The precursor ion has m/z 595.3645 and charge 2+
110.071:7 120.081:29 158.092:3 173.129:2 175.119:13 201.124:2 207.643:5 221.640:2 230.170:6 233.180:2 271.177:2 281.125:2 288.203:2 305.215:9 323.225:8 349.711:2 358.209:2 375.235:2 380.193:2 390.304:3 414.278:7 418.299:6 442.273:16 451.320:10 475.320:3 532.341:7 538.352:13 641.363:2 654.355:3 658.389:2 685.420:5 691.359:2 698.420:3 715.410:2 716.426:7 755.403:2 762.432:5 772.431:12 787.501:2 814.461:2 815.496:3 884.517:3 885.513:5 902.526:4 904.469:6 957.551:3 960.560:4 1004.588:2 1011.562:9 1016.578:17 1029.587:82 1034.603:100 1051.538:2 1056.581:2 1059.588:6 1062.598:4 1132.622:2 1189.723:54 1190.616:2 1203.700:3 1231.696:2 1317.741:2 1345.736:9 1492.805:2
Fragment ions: prec (1189.723); y_1 (175.119); y_8 (772.431); intact tag (305.215); b_5 (716.426); b_3 (532.341); b_1 (418.299); b_7 (902.526); y_1-NH3 (158.092); b_5-H2O (698.420); a_1 (390.304); b_6 (815.496); b_7-H2O (884.517); b_2 (475.320); y_7^2 (358.209); y_7 (715.410); y_6 (658.389); y_8-NH3 (755.403); a_6 (787.501); y_3 (375.235); y_6-NH3 (641.363); y_2 (288.203); y_2-NH3 (271.177)
Ranking:
* [TMTpro]-LGGPSVSLR - 99%
Mods: a TMTpro tag on the N-terminus
Elemental formula: C46[13C]7H93N13[15N]2O15
Precursor error: -0.6 ppm
Matched intensity: 27%
Cleavages seen: 7 of 8
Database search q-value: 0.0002
Species: Rattus norvegicus
Measured neutral mass: 1188.714 Da
Order not fixed by the main ion series: P4-S5

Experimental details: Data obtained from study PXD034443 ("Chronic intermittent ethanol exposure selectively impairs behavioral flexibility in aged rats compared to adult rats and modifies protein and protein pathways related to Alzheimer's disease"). In terms of species, the sample is from Rattus norvegicus. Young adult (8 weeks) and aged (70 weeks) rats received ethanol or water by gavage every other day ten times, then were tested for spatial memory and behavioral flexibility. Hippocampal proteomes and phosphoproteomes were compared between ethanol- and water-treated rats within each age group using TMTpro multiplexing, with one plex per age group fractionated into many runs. Sample details: material: hippocampus; time: young adult (8 weeks old at start); tmt mix: ethanol gavage and water gavage rats; fraction: 10. Digest: trypsin. Spectrometer: Q Exactive HF.